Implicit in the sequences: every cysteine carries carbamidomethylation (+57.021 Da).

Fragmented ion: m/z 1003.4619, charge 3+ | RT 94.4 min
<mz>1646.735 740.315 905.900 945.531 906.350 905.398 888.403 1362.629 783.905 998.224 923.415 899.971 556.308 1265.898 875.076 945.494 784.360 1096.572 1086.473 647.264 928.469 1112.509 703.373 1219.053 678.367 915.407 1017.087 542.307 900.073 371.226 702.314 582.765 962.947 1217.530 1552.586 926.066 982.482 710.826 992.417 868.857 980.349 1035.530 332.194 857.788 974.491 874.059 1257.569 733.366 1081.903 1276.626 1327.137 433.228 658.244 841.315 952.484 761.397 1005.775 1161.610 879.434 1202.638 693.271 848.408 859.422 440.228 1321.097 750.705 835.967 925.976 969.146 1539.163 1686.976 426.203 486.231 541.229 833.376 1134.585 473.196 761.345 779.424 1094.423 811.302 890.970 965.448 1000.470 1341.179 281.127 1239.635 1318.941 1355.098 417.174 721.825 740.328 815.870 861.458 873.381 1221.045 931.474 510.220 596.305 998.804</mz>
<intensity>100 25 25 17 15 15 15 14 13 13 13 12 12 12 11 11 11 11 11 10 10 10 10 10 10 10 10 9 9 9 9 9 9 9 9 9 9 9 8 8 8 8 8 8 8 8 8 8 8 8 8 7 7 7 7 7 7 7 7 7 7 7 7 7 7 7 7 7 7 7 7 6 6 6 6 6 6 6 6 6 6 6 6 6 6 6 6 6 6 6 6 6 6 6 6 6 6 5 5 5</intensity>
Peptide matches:
1. GQASAQEWDILYPEQEYIFGDYTER (prob. 90%)
Theoretical neutral mass: 3007.3512 Da
Bonds covered: 6 of 24
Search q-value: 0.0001
Assigned peaks: 740.315 is y6, 1000.470 is y8 +IF, 710.826 is y11²⁺ +QEY, 1646.735 is y13 +PE, 905.398 is y14²⁺ +Y, 1086.473 is b10, 1362.629 is b12 +LY, 982.482 is y8-H2O, 702.314 is y11-NH3²⁺, 647.264 is internal PEQEY, 905.900 is y14²⁺ M+1

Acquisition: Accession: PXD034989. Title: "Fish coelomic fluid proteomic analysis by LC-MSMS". Whole fluids stacked on NuPAGE gel and in-gel trypsin digested; HPLC fractions digested in solution. nanoLC on Aurora C18 column with 120 min (fluids) or 40 min (fractions) gradient, timsTOF Pro PASEF DDA. Proteolysis was carried out with trypsin. Instrument = timsTOF Pro.